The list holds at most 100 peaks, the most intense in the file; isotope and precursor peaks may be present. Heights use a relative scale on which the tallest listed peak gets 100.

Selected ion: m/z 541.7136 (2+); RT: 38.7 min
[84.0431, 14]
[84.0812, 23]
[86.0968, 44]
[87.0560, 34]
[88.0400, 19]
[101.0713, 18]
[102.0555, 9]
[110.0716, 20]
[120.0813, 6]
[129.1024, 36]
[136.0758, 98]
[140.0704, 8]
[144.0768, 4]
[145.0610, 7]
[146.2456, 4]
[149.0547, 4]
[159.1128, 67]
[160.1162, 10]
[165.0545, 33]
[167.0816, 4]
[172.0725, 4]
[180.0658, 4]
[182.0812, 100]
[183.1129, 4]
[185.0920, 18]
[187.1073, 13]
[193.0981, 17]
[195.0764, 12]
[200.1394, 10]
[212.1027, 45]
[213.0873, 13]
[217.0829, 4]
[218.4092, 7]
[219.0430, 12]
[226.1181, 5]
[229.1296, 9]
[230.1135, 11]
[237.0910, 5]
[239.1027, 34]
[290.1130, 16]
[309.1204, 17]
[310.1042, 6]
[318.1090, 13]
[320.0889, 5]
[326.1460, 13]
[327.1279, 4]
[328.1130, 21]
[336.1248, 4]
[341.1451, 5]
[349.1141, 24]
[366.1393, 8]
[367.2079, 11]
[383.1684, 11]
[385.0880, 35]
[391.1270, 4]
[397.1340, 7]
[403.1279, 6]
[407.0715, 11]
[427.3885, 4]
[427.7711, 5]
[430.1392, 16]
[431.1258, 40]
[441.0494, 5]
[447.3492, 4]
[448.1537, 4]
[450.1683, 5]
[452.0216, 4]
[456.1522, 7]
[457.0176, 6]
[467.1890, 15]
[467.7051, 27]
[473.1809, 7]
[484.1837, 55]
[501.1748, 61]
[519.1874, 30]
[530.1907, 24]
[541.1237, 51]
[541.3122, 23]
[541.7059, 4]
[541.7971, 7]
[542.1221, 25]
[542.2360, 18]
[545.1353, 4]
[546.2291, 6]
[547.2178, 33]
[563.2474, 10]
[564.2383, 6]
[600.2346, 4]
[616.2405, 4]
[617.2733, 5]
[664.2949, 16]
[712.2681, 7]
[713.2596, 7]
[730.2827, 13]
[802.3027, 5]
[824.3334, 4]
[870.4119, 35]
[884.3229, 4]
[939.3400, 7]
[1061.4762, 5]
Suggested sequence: QTDCAPNNGY
Confidence in the match: 0.99
Runners-up: none close
Elemental formula: C43H63N13O18S
Precursor mass error: -0.8 ppm
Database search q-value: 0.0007
Stretches of unproven order: Q1-T2, D3-C4
What each peak is: 182.0812 -> y(1), 239.1027 -> y(2), 467.1890 -> y(4), 564.2383 -> y(5), 230.1135 -> b(2), 448.1537 -> b(4), 519.1874 -> b(5), 616.2405 -> b(6), 730.2827 -> b(7), 547.2178 -> y(5)-NH3, 212.1027 -> b(2)-H2O, 213.0873 -> b(2)-NH3, 327.1279 -> b(3)-H2O, 328.1130 -> b(3)-NH3, 430.1392 -> b(4)-H2O, 431.1258 -> b(4)-NH3, 501.1748 -> b(5)-H2O, 712.2681 -> b(7)-H2O, 713.2596 -> b(7)-NH3, 884.3229 -> b(9)-NH3, 101.0713 -> a(1), 320.0889 -> internal TDC, 326.1460 -> internal PNN, 383.1684 -> internal PNNG, 391.1270 -> internal TDCA, 84.0431 -> imm(Q-NH3), 87.0560 -> imm(N), 88.0400 -> imm(D), 136.0758 -> imm(Y)

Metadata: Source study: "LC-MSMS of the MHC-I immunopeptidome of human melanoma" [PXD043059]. The sample derives from Homo sapiens. Measurement was carried out with no protease digestion. The instrument was orbitrap.